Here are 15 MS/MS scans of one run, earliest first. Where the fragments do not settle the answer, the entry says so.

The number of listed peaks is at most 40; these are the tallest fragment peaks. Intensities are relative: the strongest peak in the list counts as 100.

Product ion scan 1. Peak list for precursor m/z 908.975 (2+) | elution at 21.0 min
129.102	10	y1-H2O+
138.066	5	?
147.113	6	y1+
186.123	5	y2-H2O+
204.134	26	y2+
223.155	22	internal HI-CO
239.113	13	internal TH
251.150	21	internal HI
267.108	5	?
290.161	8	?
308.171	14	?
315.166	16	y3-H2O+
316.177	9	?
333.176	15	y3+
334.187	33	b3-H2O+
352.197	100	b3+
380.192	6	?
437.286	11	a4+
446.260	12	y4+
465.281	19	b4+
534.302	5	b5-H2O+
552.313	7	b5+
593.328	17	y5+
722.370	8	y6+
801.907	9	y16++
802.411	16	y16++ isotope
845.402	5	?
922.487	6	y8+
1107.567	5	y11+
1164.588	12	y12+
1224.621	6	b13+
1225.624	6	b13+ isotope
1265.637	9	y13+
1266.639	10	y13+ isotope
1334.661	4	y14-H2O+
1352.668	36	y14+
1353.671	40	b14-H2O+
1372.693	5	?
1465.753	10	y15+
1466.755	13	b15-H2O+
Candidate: ITHISTGGGASLEFLEGK (confident)
Mods: none; Share of listed intensity explained: 90%; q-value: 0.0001; Neutral mass: 1815.935 Da

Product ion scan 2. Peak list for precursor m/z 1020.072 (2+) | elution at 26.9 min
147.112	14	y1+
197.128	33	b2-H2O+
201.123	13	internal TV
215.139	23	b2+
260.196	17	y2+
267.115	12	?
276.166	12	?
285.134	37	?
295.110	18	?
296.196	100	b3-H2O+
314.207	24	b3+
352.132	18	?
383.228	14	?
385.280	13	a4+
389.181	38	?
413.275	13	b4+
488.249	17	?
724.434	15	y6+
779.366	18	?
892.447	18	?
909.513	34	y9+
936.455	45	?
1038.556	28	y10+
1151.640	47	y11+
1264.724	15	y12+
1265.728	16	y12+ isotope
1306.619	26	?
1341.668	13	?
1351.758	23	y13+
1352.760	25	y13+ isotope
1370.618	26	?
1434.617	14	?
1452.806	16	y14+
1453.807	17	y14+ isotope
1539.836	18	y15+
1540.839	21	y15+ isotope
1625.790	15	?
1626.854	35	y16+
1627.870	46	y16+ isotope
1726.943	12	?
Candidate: LTVVSSTSIIEGGAHDVILK (confident)
Mods: none; Share of listed intensity explained: 63%; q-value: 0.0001; Neutral mass: 2038.129 Da

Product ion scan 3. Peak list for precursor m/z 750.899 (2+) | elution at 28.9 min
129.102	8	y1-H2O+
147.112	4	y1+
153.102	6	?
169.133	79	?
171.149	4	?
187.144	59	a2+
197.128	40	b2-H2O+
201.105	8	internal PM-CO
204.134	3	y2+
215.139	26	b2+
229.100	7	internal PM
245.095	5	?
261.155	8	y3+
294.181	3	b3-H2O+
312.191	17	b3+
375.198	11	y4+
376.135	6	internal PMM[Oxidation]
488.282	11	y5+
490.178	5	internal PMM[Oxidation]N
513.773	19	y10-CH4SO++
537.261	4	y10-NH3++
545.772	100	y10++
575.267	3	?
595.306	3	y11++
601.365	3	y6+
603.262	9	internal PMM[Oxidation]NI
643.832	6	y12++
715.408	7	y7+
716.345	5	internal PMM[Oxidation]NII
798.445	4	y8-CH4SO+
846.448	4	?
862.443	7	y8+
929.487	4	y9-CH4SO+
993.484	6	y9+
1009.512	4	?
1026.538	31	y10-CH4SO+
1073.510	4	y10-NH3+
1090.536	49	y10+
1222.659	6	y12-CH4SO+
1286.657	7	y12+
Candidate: TLPVPMM[Oxidation]NIINGGK (tentative); or TLPVPM[Oxidation]MNIINGGK (tentative)
The doubt is over which residue is modified.
Neutral mass: 1499.783 Da

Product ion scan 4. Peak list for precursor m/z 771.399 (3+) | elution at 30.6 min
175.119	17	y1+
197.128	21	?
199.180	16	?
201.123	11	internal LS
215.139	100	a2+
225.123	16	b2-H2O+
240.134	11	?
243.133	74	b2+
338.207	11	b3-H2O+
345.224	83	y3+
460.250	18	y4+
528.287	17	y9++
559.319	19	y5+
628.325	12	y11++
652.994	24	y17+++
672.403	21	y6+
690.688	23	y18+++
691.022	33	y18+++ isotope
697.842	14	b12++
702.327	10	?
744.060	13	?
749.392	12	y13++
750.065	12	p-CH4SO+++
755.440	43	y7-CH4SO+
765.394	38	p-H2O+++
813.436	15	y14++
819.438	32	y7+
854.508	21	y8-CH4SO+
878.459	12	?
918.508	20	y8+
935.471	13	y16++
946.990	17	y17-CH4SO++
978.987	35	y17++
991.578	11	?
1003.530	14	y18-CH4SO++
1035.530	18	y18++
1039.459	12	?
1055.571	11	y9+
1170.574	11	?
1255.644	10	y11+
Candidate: ELLSDEKEIAEHVM[Oxidation]LVDLGR (confident)
Mods: oxidation on M14; Share of listed intensity explained: 87%; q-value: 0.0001; Neutral mass: 2311.175 Da

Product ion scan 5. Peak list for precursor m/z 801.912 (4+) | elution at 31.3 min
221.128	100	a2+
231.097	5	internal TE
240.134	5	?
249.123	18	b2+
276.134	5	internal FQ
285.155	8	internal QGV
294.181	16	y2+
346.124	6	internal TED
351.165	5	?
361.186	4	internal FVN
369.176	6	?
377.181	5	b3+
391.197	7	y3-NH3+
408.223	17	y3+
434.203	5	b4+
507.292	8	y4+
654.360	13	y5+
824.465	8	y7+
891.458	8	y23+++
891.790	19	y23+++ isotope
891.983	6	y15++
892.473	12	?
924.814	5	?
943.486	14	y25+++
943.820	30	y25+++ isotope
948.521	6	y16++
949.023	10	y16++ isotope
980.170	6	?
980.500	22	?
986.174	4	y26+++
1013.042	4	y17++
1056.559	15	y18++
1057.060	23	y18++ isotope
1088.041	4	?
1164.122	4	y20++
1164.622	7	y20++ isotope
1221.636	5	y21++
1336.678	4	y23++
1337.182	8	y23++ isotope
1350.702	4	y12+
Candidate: TFQGVTEDSKSEIYLRPETAQGIFVNFK (confident)
Mods: none; Share of listed intensity explained: 86%; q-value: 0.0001; Neutral mass: 3203.619 Da

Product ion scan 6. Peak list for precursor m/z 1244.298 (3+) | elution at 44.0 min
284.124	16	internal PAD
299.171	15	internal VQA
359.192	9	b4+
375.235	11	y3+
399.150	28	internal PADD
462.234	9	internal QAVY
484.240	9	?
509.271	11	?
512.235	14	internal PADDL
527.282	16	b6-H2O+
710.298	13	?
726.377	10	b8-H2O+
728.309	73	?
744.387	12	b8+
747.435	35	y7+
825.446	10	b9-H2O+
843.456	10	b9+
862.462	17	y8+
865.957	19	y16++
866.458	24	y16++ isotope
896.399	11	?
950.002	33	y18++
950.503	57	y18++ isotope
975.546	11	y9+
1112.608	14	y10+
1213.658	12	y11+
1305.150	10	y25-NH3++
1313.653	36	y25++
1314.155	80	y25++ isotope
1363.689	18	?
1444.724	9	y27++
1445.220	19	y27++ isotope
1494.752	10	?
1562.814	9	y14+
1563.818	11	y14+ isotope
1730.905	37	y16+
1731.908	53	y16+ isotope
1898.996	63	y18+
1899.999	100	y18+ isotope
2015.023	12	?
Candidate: GSITSVQAVYVPADDLTDPAPATTFTHLDATTVLSR (fairly confident)
Mods: none; Share of listed intensity explained: 84%; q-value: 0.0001; Neutral mass: 3729.872 Da

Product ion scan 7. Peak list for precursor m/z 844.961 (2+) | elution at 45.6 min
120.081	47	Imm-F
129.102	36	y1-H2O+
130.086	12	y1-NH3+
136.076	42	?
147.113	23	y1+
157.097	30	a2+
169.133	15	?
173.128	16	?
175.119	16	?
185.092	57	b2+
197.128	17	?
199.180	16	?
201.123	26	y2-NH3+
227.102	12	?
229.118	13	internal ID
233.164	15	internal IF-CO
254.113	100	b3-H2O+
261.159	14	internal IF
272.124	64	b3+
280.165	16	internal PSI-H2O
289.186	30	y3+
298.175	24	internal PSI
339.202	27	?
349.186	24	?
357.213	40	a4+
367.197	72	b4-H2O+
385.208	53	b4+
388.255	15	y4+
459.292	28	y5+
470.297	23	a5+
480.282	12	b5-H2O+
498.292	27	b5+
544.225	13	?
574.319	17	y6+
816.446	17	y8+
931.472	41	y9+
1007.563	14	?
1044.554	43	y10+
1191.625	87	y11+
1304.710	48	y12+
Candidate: SPSIIFIDEIDAVAAK (confident)
Mods: none; Share of listed intensity explained: 83%; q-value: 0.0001; Neutral mass: 1687.907 Da

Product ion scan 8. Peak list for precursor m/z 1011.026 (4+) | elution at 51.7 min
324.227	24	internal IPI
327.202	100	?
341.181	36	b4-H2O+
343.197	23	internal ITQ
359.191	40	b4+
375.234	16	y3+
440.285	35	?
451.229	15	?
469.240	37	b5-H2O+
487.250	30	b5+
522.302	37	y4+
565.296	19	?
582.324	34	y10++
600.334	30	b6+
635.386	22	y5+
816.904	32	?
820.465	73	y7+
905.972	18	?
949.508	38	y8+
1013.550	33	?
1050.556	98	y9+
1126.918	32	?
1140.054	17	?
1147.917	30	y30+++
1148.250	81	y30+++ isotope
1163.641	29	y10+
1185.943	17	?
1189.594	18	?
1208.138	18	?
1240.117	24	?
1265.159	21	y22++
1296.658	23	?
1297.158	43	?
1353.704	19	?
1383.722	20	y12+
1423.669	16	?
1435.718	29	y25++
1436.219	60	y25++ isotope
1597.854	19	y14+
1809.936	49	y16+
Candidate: GSITQIPILTM[Oxidation]PEDDRTHPIPDLTGYITEGQIFLSR (fairly confident)
Mods: oxidation on M11; Share of listed intensity explained: 65%; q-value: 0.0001; Neutral mass: 4040.075 Da

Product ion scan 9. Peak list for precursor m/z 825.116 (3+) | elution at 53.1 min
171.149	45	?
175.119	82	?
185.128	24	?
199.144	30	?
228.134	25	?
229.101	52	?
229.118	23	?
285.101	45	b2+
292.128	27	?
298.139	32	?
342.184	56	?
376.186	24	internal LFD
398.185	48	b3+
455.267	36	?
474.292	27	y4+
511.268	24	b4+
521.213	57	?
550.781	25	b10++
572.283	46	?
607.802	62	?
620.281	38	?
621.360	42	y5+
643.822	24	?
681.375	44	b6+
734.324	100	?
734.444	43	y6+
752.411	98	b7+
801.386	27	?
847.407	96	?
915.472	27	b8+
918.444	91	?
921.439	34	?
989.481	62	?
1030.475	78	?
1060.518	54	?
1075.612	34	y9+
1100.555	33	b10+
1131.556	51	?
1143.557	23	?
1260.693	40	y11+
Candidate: M[Oxidation]HLLGLAYQGLNANNLLFDLVK (confident)
Mods: oxidation on M1; Share of listed intensity explained: 30%; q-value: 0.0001; Neutral mass: 2472.326 Da

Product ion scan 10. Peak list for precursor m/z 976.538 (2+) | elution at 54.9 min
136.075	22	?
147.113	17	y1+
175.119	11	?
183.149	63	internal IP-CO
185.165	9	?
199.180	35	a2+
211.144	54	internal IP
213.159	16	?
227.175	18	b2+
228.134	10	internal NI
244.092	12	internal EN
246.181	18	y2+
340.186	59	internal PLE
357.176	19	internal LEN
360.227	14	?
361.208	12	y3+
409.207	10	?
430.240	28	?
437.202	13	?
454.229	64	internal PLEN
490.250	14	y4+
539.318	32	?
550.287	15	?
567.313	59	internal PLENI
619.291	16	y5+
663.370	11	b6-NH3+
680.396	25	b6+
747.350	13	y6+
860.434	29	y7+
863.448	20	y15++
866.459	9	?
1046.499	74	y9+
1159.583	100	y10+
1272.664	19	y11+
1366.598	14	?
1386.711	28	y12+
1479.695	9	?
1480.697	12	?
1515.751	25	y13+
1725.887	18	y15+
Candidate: IIPLENIIADLQEEDVK (fairly confident)
Mods: none; Share of listed intensity explained: 79%; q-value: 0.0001; Neutral mass: 1951.061 Da

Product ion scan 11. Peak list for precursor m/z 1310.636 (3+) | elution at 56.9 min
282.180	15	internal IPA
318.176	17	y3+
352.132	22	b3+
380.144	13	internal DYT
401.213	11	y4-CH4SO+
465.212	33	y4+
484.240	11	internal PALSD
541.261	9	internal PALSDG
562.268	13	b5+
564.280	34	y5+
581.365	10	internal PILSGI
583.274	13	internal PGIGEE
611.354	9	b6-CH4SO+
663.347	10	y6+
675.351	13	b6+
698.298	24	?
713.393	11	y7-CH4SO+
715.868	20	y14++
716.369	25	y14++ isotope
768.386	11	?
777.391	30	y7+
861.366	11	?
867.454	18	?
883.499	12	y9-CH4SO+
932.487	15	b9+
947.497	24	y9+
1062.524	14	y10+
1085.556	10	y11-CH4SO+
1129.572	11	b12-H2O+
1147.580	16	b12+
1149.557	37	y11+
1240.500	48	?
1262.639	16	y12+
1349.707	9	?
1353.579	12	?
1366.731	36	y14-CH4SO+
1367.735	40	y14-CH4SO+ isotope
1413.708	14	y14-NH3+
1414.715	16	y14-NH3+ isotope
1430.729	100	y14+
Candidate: GFM[Oxidation]PILSGIGSAPGIGEEDYTYDIPALSDGINVVM[Oxidation]NGK (fairly confident)
Mods: oxidation on M3 and oxidation on M35; Share of listed intensity explained: 84%; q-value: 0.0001; Neutral mass: 3928.886 Da

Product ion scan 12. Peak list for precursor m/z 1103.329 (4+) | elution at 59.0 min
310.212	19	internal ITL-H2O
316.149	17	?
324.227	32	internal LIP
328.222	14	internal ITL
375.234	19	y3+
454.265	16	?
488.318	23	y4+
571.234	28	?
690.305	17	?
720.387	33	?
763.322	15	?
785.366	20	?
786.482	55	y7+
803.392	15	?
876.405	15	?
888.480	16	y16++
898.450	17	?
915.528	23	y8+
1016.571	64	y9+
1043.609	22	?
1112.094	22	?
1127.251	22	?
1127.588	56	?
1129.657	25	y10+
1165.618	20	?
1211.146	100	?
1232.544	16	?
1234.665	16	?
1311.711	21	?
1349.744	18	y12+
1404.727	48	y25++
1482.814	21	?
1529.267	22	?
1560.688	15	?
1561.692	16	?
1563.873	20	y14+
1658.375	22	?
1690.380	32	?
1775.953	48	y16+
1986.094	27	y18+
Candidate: KGYNGSITLIPILTMPEDDKTHPIPDLTGYITEGQIILSR (fairly confident)
Mods: none; Share of listed intensity explained: 42%; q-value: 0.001; Neutral mass: 4409.287 Da

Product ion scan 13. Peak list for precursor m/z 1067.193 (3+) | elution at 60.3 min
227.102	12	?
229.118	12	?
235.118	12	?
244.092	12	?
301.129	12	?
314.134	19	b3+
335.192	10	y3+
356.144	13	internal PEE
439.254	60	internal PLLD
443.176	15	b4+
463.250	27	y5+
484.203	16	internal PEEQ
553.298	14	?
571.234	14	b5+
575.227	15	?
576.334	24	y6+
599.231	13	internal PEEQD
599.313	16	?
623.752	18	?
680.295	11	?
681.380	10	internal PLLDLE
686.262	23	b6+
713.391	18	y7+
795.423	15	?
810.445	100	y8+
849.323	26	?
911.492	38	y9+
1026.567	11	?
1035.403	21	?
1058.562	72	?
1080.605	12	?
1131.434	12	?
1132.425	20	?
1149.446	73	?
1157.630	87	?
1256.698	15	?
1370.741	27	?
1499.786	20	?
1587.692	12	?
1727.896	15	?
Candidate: SPEEQDFWNPLLDLENVVYTPHLGASTK (fairly confident)
Mods: none; Share of listed intensity explained: 41%; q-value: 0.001; Neutral mass: 3198.557 Da

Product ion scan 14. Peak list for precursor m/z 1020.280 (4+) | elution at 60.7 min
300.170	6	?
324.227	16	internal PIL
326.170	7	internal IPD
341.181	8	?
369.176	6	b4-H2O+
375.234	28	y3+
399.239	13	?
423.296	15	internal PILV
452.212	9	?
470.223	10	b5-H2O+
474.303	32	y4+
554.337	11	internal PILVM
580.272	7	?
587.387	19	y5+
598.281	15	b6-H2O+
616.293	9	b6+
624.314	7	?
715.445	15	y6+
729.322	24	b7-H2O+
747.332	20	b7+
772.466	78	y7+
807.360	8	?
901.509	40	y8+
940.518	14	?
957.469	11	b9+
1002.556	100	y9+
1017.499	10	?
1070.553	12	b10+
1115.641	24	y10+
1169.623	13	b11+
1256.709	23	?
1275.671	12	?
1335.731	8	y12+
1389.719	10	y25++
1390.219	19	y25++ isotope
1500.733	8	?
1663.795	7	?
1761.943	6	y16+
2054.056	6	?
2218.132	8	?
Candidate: EGSITQMPILVMPQDDITHPIPDLTGYITEGQIVLSR (fairly confident)
Mods: none; Share of listed intensity explained: 79%; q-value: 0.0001; Neutral mass: 4077.091 Da

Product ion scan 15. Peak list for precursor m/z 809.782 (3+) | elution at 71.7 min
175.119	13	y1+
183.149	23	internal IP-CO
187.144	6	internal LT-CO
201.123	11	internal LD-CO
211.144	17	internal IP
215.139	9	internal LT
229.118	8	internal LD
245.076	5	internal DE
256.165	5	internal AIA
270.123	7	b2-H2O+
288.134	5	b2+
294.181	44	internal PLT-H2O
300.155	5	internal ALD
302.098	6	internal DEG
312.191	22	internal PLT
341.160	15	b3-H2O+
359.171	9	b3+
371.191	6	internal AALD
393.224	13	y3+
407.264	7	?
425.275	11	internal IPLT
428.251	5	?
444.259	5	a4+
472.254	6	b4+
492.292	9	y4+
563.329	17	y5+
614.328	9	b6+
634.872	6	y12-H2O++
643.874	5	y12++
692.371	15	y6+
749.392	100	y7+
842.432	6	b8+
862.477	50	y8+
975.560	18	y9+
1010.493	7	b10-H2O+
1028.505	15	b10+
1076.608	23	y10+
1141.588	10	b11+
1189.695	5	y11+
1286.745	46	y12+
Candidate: WTAIAALDEGIPLTLIGEAVFAR (confident)
Mods: none; Share of listed intensity explained: 98%; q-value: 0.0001; Neutral mass: 2426.324 Da

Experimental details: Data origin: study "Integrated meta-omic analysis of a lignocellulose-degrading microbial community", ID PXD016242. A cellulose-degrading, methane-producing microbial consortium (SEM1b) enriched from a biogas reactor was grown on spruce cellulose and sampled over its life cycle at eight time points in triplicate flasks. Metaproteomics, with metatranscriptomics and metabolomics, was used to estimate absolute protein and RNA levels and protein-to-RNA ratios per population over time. The sample: organism: SEM1b microbial consortium (Ruminiclostridium thermocellum, Coprothermobacter proteolyticus, Methanothermobacter thermautotrophicus and others); material: cells from culture; medium: spruce cellulose medium; time: 18 h. The proteins were cleaved with trypsin. Precursors were fragmented using HCD; instrument: Q Exactive.